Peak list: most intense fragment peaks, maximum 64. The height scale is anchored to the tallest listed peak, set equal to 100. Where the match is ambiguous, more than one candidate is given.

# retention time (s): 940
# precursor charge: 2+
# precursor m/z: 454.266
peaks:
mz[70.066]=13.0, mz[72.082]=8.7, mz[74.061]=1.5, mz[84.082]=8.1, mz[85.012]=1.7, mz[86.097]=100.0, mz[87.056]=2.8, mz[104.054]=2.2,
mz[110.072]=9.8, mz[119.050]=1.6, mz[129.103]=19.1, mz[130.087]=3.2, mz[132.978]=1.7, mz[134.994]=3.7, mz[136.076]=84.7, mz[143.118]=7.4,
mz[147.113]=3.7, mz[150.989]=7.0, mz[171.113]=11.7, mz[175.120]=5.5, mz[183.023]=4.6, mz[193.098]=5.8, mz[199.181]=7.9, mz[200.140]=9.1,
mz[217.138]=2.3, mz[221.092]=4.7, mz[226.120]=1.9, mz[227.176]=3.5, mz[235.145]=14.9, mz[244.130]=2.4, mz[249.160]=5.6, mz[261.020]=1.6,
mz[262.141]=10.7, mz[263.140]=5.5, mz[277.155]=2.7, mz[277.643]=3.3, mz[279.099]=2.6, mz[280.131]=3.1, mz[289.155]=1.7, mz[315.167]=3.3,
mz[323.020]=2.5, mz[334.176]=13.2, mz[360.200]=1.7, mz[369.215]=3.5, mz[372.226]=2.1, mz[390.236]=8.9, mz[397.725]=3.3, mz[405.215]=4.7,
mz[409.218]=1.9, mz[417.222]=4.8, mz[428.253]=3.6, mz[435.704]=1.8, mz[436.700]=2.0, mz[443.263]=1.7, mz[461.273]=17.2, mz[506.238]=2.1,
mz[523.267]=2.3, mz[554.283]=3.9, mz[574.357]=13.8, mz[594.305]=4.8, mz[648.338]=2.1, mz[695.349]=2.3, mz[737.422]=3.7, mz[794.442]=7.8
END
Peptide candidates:
#1 LGYLAKDK	0.99
PTMs: none | Elemental formula: C42H70N10O12 | Monoisotopic mass: 906.5175 Da | Share of listed intensity explained: 72% | Bond coverage: 7 of 7 | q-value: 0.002 | Neutral mass: 906.517 Da | Peptide ends: one end was not made by the enzyme
Fragment matches: 86.10 (imm. L/I); 136.08 (imm. Y); 129.10 (y1-H2O); 461.27 (y4); 574.36 (y5); 334.18 (b3); 171.11 (b2); 262.14 (y2); 200.14 (internal AK); 390.24 (y3); 84.08 (imm. K-NH3); 794.44 (y7); 143.12 (a2); 193.10 (internal GY-CO); 249.16 (internal YL-CO); 221.09 (internal GY); 405.22 (internal GYLA); 147.11 (y1); 737.42 (y6); 428.25 (internal LAKD); 369.22 (y6++); 315.17 (internal AKD); 397.73 (y7++); 130.09 (y1-NH3); 277.16 (internal YL); 244.13 (y2-H2O); 372.23 (y3-H2O); 443.26 (y4-H2O)

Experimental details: Proteolysis was carried out with trypsin. Measured on Q Exactive HF (HCD).